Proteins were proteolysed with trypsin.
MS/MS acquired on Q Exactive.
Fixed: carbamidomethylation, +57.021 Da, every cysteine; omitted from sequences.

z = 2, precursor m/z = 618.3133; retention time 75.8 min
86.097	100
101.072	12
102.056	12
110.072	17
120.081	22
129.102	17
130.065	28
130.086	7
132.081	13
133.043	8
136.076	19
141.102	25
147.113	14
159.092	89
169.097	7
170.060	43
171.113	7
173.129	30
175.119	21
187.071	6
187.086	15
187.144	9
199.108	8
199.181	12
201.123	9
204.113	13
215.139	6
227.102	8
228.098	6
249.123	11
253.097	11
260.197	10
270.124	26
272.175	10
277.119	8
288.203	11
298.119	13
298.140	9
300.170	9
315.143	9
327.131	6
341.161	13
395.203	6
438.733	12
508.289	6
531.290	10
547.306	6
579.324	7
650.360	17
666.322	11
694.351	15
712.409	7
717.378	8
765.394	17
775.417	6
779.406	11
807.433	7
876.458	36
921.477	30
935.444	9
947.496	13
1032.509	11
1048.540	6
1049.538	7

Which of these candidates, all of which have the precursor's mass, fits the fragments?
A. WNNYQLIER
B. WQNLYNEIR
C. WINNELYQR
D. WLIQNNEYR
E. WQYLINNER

Answer: B

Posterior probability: 0.99
Labelled peaks:
mz,ion
86.097,immonium L/I
101.072,immonium Q
102.056,immonium E
136.076,immonium Y
159.092,immonium W
175.119,y1
288.203,y2
298.119,b2-17
315.143,b2
531.290,y4
694.351,y5
807.433,y6
921.477,y7
1032.509,y8-17
1049.538,y8
Probably co-isolated: WTAPEAALYGR, 2+, precursor 617.81. Ions: y3 395.203, y4 508.289, y5 579.324, y6 650.360, y7 779.406, y8 876.458, y9 947.496, y10 1048.540